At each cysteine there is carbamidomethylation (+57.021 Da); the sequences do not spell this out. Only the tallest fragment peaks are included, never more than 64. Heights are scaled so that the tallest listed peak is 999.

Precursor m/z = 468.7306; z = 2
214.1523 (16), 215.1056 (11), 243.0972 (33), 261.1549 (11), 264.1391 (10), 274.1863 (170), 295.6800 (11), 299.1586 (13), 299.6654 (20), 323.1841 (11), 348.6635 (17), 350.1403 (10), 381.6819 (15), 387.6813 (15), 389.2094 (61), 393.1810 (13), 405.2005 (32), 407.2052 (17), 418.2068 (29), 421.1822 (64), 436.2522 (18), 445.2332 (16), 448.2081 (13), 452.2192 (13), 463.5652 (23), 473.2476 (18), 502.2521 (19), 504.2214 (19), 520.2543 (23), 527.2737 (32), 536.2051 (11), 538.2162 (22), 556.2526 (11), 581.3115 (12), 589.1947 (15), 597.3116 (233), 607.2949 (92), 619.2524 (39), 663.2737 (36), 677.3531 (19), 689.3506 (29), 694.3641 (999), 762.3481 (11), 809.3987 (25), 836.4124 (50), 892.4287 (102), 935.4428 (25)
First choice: [Delta:H(2)C(2)]-TDPAHDVR - fairly high
Modified residues: an acetaldehyde adduct on the N-terminus
Error: +0.6 ppm
Explained intensity: 69%
Bonds covered: 6 of 7
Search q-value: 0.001
Species: Homo sapiens
Assigned peaks:
214.1523 16 unknown
215.1056 11 a(2)
243.0972 33 b(2)
261.1549 11 unknown
264.1391 10 unknown
274.1863 170 y(2)
295.6800 11 unknown
299.1586 13 y(5)^2
299.6654 20 unknown
323.1841 11 unknown
348.6635 17 unknown
350.1403 10 unknown
381.6819 15 b(7)^2
387.6813 15 unknown
389.2094 61 y(3)
393.1810 13 b(4)-18
405.2005 32 y(7)^2
407.2052 17 unknown
418.2068 29 unknown
421.1822 64 int(DPAH)
436.2522 18 unknown
445.2332 16 unknown
448.2081 13 unknown
452.2192 13 unknown
463.5652 23 unknown
473.2476 18 unknown
502.2521 19 unknown
504.2214 19 unknown
520.2543 23 int(PAHDV)
527.2737 32 unknown
536.2051 11 unknown
538.2162 22 unknown
556.2526 11 unknown
581.3115 12 unknown
589.1947 15 unknown
597.3116 233 y(5)
607.2949 92 unknown
619.2524 39 unknown
663.2737 36 b(6)
677.3531 19 unknown
689.3506 29 unknown
694.3641 999 y(6)
762.3481 11 b(7)
809.3987 25 y(7)
836.4124 50 unknown
892.4287 102 unknown
935.4428 25 unknown

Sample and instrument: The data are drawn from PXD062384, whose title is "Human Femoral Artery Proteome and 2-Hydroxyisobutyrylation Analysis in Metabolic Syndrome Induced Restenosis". Biological source: Homo sapiens. Proteins were cut into peptides with trypsin. The instrument in this experiment was timsTOF Pro. Where isotope peaks gave a fragment's charge, it was converted to its singly charged m/z.